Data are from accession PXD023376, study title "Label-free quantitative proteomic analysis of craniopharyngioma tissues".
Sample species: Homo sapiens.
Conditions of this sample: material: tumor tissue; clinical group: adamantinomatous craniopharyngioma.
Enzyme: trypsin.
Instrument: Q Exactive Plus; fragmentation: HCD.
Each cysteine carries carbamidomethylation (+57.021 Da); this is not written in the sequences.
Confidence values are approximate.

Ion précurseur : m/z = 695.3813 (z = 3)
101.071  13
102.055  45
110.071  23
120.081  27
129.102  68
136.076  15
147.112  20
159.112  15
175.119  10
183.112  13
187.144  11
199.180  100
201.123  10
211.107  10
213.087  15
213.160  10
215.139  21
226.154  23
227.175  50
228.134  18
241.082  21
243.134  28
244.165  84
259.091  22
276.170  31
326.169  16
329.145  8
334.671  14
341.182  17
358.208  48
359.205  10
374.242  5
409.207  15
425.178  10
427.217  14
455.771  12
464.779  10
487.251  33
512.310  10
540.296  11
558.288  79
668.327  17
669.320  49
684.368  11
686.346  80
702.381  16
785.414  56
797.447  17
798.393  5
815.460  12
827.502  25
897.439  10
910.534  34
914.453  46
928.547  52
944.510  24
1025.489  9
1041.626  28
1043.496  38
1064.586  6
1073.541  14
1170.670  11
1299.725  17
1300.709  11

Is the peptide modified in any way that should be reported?
Modifications to report: none.

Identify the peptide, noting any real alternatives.
LIFKPDLTLEEVQAENPK
Match confidence: 99%

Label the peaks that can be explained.
199.180 → a2
244.165 → y2
686.346 → y6
558.288 → y5
129.102 → y1-H2O
785.414 → y7
928.547 → b8
227.175 → b2
669.320 → y6-NH3
358.208 → y3
914.453 → y8
102.055 → imm E
1043.496 → y9
910.534 → b8-H2O
487.251 → y4
276.170 → int FK
243.134 → int LE
1041.626 → b9
120.081 → imm F
827.502 → b7
226.154 → y2-H2O
259.091 → int EE
215.139 → int LT
241.082 → int EE-H2O
147.112 → y1
228.134 → int VQ
1299.725 → b11
668.327 → y6-H2O
341.182 → y3-NH3
326.169 → int PDL
213.087 → int PD
427.217 → int PDLT
334.671 → y6-H2O(2+)
101.071 → imm Q
455.771 → b8-H2O(2+)
1170.670 → b10
187.144 → int LT-CO
897.439 → y8-NH3
464.779 → b8(2+)
512.310 → b9-H2O(2+)
1025.489 → y9-H2O
329.145 → int QAE
374.242 → b3

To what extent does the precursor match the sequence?
The mass error is +0.9 ppm, as the calculated m/z is 695.3807.